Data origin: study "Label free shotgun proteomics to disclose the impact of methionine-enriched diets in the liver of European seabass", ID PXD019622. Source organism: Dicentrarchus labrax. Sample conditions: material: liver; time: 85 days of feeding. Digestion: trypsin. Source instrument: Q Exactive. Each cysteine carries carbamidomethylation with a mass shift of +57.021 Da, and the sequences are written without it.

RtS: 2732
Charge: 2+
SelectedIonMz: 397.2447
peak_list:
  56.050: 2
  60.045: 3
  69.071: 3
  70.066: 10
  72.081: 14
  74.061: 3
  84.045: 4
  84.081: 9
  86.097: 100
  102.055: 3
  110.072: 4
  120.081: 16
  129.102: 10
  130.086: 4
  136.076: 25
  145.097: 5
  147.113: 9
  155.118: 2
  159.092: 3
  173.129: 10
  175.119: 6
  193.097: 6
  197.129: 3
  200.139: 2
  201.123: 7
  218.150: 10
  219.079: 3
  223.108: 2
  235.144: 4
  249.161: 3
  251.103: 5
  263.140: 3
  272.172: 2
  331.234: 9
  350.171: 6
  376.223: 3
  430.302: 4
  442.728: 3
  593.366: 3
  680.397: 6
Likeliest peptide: LSYVLAK, 0.99
Modifications: none
Formula: C38H64N8O10
Calculated mass: 792.4745 Da
Precursor mass error: +0.4 ppm
Explained intensity: 76%
Backbone bonds with an ion: 6 of 6
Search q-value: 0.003
From protein: asparaginase (aspg, A0A8C4E4Y2)
Protein positions: 399-405
Organism: Dicentrarchus labrax
Residues the ladder does not order: none
Identified fragments: 147.113 -> y1; 218.150 -> y2; 331.234 -> y3; 430.302 -> y4; 593.366 -> y5; 680.397 -> y6; 201.123 -> b2; 129.102 -> y1-18; 130.086 -> y1-17; 200.139 -> y2-18; 173.129 -> a2; 223.108 -> internal SY-28; 235.144 -> internal YV-28; 251.103 -> internal SY; 263.140 -> internal YV; 350.171 -> internal SYV; 376.223 -> internal YVL; 60.045 -> imm(S); 72.081 -> imm(V); 84.081 -> imm(K-17); 86.097 -> imm(L/I); 136.076 -> imm(Y)